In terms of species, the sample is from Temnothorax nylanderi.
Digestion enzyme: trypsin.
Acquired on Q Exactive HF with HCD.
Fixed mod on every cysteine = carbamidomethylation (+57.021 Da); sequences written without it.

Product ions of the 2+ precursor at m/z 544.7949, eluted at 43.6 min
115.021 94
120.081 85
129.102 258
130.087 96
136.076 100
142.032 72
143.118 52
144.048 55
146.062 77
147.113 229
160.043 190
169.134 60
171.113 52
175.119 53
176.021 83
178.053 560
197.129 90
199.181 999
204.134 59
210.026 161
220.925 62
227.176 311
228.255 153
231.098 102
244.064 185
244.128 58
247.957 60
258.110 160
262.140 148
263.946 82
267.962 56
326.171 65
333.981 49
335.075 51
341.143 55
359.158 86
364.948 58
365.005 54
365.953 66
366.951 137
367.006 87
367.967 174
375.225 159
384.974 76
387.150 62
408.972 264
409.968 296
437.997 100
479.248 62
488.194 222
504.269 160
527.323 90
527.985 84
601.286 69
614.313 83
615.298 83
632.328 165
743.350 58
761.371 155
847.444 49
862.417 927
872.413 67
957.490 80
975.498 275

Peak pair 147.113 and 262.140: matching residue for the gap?
Between the peaks lies a gap of 115.027, matching aspartate (D), for which the residue mass is 115.027.

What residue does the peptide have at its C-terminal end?
Lysine, written K.

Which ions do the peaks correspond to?
129.102 [y(1)-H2O], 130.087 [y(1)-NH3], 147.113 [y(1)], 199.181 [a(2)], 227.176 [b(2)], 231.098 [int TE], 244.128 [y(2)-H2O], 258.110 [int EQ], 262.140 [y(2)], 341.143 [int TEQ-H2O], 359.158 [int TEQ], 375.225 [y(3)], 387.150 [int EQE], 479.248 [y(8)-H2O++], 504.269 [y(4)], 614.313 [y(5)-H2O], 615.298 [y(5)-NH3], 632.328 [y(5)], 761.371 [y(6)], 862.417 [y(7)], 957.490 [y(8)-H2O], 975.498 [y(8)]

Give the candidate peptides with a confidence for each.
ILTEQEIDK [firm]

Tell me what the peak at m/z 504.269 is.
The peak at m/z 504.269 comes from y(4), that is, the last 4 residues (EIDK), charge 1+.

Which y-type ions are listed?
y1, y2, y3, y4, y5, y6, y7 and y8.

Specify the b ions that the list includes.
b2.